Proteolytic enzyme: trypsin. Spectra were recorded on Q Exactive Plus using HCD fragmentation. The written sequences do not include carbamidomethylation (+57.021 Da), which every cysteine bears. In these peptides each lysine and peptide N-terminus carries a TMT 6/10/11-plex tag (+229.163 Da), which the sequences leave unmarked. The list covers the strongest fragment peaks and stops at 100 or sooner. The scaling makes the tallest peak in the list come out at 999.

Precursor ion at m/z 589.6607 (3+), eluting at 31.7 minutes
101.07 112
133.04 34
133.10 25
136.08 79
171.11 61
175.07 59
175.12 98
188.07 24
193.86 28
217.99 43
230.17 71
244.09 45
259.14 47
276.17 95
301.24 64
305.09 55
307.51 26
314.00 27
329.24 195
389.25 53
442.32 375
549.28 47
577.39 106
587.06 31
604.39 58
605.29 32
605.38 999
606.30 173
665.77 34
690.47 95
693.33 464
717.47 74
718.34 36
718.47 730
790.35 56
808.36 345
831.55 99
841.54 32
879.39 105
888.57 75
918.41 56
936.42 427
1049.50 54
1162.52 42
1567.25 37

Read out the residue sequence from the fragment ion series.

The precursor m/z of 589.6607 at charge 3+ translates to a neutral mass of 1765.960 Da.

y series from the C-terminal end, starting value H2O + H+ (19.018):
y1 175.12: +156.10 = R
y2 276.17: +101.05 = T
y3 389.25: +113.08 = L/I
y4 549.28: +160.03 = C(+57.02)
y5 606.30: +57.02 = G
y6 693.33: +87.03 = S
y7 808.36: +115.03 = D
y8 879.39: +71.03 = A
y9 936.42: +57.03 = G
y10 1049.50: +113.08 = L/I
The last y ion falls 717.47 short of MH+, which corresponds to a gap, perhaps K(+229.16) + M, after taking off the terminal +229.16

The b-ion series, read from the N-terminus, with a start of 1.007 (one proton):
b1 329.24: +328.23 = V with the terminal +229.16
b2 442.32: +113.08 = L/I
b3 605.38: +163.06 = Y
b4 718.47: +113.09 = L/I
b5 831.55: +113.08 = L/I
b6 888.57: +57.02 = G

The matched peptide reads VLYLLGADSGCITR and has a calculated mass of 1765.960 Da. The steps do not tell L from I, so the letters chosen there are not shown by the ladders.

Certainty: very strong, 99%
Fragment matches: 133.04 (Imm-C(cam)), 136.08 (Imm-Y), 171.11 (LG internal), 175.12 (y1), 230.17 (cleaved tag), 244.09 (GAD internal), 259.14 (y2-NH3), 276.17 (y2), 301.24 (a1), 305.09 (SGC internal), 329.24 (b1), 389.25 (y3), 442.32 (b2), 549.28 (y4), 577.39 (a3), 605.38 (b3), 606.30 (y5), 690.47 (a4), 693.33 (y6), 718.47 (b4), 790.35 (y7-H2O), 808.36 (y7), 831.55 (b5), 879.39 (y8), 888.57 (b6), 918.41 (y9-H2O), 936.42 (y9), 1049.50 (y10)